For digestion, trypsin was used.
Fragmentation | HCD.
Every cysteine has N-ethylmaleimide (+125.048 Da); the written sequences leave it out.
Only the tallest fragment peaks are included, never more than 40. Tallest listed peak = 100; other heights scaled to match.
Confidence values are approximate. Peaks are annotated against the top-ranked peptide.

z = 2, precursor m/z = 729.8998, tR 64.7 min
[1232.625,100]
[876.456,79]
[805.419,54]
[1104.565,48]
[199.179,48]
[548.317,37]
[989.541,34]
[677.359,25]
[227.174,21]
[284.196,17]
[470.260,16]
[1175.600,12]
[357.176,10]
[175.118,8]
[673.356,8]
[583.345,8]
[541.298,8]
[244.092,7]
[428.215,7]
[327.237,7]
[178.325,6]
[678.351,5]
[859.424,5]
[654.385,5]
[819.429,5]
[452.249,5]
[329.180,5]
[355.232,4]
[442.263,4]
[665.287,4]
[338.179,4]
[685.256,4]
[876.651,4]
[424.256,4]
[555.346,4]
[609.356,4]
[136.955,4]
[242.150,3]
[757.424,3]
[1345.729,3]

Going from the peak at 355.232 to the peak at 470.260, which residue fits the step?
Spacing 115.028 -> aspartate (D), residue mass 115.027.

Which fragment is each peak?
y1 = 175.118 | a2 = 199.179 | b2 = 227.174 | int LGA = 242.150 | int GAD = 244.092 | b3 = 284.196 | a4 = 327.237 | y2 = 338.179 | b4 = 355.232 | int LGAD = 357.176 | int DLAQ = 428.215 | a5 = 442.263 | b5-H2O = 452.249 | b5 = 470.260 | y4 = 548.317 | a6 = 555.346 | b6 = 583.345 | b7 = 654.385 | y12++ = 673.356 | y5 = 677.359 | y6 = 805.419 | y7-NH3 = 859.424 | y7 = 876.456 | y8 = 989.541 | y9 = 1104.565 | y10 = 1175.600 | y11 = 1232.625

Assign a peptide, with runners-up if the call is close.
1. LLGADLAQEPIYR (99%)

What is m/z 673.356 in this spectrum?
m/z 673.356 is labelled y12++, which refers to the last 12 residues (LGADLAQEPIYR), charge 2+.

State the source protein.
116 kDa u5 small nuclear ribonucleoprotein component (Rt10032_c10g4083, A0A511KJN1, Rhodotorula toruloides), residues 801 to 813 (not unique: other genes encoding it, 1).

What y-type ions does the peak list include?
y1, y2, y4, y5, y6, y7, y8, y9, y10, y11 and y12.